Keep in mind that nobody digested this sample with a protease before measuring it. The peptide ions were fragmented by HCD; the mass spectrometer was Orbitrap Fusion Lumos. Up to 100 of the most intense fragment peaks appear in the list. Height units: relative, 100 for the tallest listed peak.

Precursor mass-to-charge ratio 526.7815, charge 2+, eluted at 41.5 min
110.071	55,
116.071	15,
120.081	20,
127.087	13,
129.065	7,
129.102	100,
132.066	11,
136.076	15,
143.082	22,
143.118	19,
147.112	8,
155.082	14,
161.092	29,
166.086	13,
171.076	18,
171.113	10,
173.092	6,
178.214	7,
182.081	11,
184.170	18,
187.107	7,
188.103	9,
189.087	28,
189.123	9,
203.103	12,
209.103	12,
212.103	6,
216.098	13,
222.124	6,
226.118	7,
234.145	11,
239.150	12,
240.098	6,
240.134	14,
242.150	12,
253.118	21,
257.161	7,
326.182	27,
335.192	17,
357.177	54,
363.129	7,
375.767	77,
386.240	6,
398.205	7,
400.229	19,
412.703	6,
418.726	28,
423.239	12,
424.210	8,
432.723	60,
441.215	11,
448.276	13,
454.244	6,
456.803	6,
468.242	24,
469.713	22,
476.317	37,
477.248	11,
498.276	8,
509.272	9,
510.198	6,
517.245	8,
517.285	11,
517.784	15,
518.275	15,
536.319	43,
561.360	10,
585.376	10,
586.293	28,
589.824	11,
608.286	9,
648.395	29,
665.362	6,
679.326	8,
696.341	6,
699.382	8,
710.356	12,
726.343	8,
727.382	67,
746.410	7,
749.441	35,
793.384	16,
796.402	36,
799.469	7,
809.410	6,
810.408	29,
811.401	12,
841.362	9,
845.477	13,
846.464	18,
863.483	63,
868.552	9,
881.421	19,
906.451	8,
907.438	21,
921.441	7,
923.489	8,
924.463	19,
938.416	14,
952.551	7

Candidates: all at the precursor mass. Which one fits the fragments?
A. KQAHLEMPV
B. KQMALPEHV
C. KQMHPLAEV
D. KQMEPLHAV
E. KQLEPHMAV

(D)
Matched fragment ions of the b and y series: 4 for A, 6 for B, 5 for C, 11 for D and 6 for E.

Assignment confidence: very strong, 99%
Ions assigned: 727.382 b6, 432.723 b7++, 110.071 immonium H, 536.319 y5, 796.402 y7, 326.182 y3, 468.242 b8++, 907.438 y8-NH3, 924.463 y8, 240.134 b2-NH3, 239.150 b2-H2O, 710.356 b6-NH3, 477.248 int. EPLH, 171.113 y2-H2O, 189.123 y2, 906.451 y8-H2O, 424.210 b7-NH3++, 699.382 a6, 517.245 b4, 257.161 b2, 665.362 y6